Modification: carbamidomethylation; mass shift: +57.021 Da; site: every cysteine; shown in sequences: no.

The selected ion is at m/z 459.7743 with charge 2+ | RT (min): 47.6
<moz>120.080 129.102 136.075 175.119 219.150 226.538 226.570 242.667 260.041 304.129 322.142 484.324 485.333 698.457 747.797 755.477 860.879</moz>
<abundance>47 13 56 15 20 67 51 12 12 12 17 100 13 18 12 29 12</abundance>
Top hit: YGTIPIVR
Estimated probability: 0.99
Error: +0.6 ppm; Intensity explained: 51%; Backbone bonds with an ion: 5 of 7; Precursor neutral mass: 917.534 Da
Interpreted peaks:
175.119 y1
484.324 y4
242.667 y4++
698.457 y6
755.477 y7
322.142 b3
304.129 b3-H2O
136.075 imm. Y

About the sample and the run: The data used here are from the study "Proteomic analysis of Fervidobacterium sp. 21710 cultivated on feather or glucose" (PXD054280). Experimental condition: organism: Fervidobacterium sp; strain: DSM 21710; genome: CP126500. Proteolysis: trypsin. Acquisition instrument: Orbitrap Exploris 480.